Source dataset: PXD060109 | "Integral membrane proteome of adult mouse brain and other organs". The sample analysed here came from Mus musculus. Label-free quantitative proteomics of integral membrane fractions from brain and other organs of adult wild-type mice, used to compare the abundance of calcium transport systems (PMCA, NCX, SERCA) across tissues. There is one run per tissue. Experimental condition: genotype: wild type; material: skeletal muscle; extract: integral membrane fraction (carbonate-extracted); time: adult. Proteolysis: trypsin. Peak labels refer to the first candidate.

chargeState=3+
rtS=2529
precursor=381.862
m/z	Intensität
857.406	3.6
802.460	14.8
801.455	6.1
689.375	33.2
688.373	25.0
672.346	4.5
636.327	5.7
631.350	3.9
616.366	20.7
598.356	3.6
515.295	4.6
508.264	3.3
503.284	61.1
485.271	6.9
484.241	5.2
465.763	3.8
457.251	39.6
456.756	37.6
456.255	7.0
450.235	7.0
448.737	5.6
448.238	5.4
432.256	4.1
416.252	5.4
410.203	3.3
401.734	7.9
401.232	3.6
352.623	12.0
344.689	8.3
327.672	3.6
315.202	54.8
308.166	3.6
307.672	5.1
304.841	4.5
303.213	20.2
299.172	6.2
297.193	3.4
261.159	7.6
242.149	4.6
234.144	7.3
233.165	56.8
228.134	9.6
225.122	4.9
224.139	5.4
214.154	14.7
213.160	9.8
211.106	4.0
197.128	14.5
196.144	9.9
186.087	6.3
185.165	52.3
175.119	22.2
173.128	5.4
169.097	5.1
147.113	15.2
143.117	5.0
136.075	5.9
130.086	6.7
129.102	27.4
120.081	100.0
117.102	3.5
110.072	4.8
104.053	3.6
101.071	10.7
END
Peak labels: y1+ 147.113, y2+ 234.144, y4+ 484.241, y7+ 857.406, y1-H2O+ 129.102, y1-NH3+ 130.086, M immonium 104.053, Y immonium 136.075
Hits:
1. TGKLEMSYSK (90%)
Explained intensity: 9% | Cleavages seen: 4 of 9 | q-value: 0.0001 | Protein: UDP-N-acetylglucosamine--dolichyl-phosphate N-acetylglucosaminephosphotransferase (Dpagt1, P42867) | Species: Mus musculus